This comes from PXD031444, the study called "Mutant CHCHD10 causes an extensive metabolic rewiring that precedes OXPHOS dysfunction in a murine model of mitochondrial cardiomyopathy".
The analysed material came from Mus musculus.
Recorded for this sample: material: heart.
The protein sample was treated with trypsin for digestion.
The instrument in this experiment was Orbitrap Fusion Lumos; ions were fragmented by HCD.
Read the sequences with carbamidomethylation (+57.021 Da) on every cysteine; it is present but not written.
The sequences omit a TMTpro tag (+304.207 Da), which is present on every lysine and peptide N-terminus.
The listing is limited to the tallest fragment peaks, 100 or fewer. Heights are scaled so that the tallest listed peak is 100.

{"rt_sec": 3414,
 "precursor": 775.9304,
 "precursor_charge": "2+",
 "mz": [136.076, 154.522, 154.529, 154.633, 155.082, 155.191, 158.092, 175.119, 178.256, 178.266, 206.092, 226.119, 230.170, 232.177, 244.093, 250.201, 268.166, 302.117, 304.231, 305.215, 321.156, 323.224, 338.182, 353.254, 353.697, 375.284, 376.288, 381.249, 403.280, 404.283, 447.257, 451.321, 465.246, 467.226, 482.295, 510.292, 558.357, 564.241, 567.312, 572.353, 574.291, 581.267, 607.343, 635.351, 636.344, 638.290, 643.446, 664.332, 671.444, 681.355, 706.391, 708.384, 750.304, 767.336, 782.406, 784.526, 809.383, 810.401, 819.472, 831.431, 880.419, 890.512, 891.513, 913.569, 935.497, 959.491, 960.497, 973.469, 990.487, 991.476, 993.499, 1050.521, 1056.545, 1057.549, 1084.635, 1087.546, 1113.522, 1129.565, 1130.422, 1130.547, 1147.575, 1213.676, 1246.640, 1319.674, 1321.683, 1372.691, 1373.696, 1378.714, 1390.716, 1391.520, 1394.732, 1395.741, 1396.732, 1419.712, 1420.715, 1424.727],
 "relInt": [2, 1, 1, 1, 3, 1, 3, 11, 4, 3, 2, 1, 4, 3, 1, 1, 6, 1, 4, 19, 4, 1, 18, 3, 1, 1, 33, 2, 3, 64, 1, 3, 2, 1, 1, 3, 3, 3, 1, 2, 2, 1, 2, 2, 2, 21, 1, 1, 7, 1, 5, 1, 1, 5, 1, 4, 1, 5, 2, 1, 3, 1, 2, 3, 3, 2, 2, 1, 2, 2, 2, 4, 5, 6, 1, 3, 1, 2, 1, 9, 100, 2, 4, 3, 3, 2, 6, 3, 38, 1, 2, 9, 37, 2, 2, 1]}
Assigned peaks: 175.12 y1, 338.18 y2, 467.23 y3, 581.27 y4, 638.29 y5, 767.34 y6, 880.42 y7, 993.50 y8, 1050.52 y9, 1147.58 y10, 574.29 y10++, 404.28 b1, 558.36 b3, 671.44 b4, 784.53 b5, 913.57 b6, 1084.64 b8, 1213.68 b9, 158.09 y1-NH3, 321.16 y2-NH3, 564.24 y4-NH3, 750.30 y6-NH3, 1129.57 y10-H2O, 1130.55 y10-NH3, 376.29 a1, 643.45 a4, 155.08 int PG, 244.09 int NE, 268.17 int PGL, 381.25 int PGLI, 510.29 int PGLIE, 567.31 int PGLIEG, 136.08 Y immonium, 305.22 intact tag
Match: VPGLIEGNEYR (near certain)
Modifications: only the fixed ones | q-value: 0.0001 | Organism: Mus musculus | Order taken from the database: none
Probably co-isolated: CIGAIAM[Oxidation]TEPGAGSDLQGVR/3 at m/z 775.06, with 572.35 y5, 635.35 b3, 706.39 b4, 819.47 b5, 831.43 y8, 890.51 b6, 959.49 y10, 1056.55 y11